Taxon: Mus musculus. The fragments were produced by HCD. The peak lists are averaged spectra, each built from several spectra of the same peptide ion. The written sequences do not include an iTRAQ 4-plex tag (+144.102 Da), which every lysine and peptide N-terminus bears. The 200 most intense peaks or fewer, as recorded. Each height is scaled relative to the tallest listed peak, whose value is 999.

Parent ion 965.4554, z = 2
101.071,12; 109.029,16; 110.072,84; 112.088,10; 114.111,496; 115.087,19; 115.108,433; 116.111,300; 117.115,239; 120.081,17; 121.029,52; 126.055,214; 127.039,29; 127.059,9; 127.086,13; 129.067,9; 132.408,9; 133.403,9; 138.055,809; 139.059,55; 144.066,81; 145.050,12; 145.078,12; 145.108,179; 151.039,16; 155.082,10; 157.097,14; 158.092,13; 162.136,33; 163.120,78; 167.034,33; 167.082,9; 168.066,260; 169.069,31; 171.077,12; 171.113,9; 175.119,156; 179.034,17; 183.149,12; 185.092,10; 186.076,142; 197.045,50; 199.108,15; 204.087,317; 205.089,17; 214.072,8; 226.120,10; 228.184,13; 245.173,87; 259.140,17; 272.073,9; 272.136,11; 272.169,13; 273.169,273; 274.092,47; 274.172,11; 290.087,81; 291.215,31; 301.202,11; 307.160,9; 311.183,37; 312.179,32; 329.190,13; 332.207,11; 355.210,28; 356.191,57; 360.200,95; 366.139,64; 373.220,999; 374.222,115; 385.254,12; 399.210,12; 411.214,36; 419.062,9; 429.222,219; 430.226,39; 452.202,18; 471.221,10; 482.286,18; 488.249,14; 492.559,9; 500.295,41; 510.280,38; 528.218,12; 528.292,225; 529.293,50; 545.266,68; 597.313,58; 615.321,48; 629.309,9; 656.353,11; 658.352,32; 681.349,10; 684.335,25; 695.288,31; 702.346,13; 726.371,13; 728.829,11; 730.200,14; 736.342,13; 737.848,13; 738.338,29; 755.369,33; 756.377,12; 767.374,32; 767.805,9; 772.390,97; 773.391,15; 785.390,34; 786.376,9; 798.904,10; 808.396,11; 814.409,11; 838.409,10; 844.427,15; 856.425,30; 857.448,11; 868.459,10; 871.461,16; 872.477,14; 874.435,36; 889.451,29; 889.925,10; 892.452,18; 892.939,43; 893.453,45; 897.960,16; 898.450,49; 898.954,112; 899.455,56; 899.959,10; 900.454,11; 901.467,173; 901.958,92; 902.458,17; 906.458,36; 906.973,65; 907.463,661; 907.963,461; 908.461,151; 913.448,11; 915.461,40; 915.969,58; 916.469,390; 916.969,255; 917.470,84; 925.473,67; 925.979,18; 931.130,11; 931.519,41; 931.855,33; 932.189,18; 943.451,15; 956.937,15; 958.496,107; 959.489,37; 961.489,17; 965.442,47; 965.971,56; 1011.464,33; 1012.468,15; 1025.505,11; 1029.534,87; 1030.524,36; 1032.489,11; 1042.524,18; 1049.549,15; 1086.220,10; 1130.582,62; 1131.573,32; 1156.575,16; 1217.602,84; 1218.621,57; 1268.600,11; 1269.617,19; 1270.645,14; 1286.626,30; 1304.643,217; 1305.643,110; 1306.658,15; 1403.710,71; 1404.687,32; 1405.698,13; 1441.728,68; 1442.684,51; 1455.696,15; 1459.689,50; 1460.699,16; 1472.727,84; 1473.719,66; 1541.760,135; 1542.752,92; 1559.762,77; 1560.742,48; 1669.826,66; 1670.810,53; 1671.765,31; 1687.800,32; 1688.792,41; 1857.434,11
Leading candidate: QSS[Phospho]VSSTASVNLGDPTR
Estimated probability: 98%
Formula: C72[13C]3H129N23[15N]O33P | Theoretical neutral mass: 1928.8962 Da | From protein: Erbin (Erbin, Q80TH2) | Protein's organism: Mus musculus | Residues whose order the peaks leave open: P15-T16
Peaks accounted for:
101.07 → Q immonium
112.09 → R-NH3 immonium
114.11 → tag reporter
115.11 → tag reporter
116.11 → tag reporter
117.12 → tag reporter
145.11 → intact tag
158.09 → y1-NH3
171.11 → int(LG)
175.12 → y1
199.11 → int(PT)
245.17 → a1
259.14 → y2-NH3
273.17 → b1
274.17 → b1 isotope
332.21 → a2
355.21 → y3-H2O
356.19 → y3-NH3
360.20 → b2
373.22 → y3
374.22 → y3 isotope
429.22 → b3-H3PO4
430.23 → b3-H3PO4 isotope
471.22 → y4-NH3
488.25 → y4
528.29 → b4-H3PO4
529.29 → b4-H3PO4 isotope
545.27 → y5
615.32 → b5-H3PO4
658.35 → y6
695.29 → b5-H2O
755.37 → y7-NH3
756.38 → y7-NH3 isotope
772.39 → y7
773.39 → y7 isotope
871.46 → y8
872.48 → y8 isotope
874.44 → b8-H3PO4
916.47 → precursor-H3PO4++
916.97 → precursor-H3PO4++ isotope
917.47 → precursor-H3PO4++ 2nd isotope
956.94 → precursor-NH3++
958.50 → y9
959.49 → y9 isotope
965.44 → precursor++
1029.53 → y10
1030.52 → y10 isotope
1130.58 → y11
1131.57 → y11 isotope
1217.60 → y12
1218.62 → y12 isotope
1286.63 → y13-H2O
1304.64 → y13
1305.64 → y13 isotope
1306.66 → y13 2nd isotope
1403.71 → y14
1472.73 → y15-H3PO4
1473.72 → y15-H3PO4 isotope
1559.76 → y16-H3PO4
1560.74 → y16-H3PO4 isotope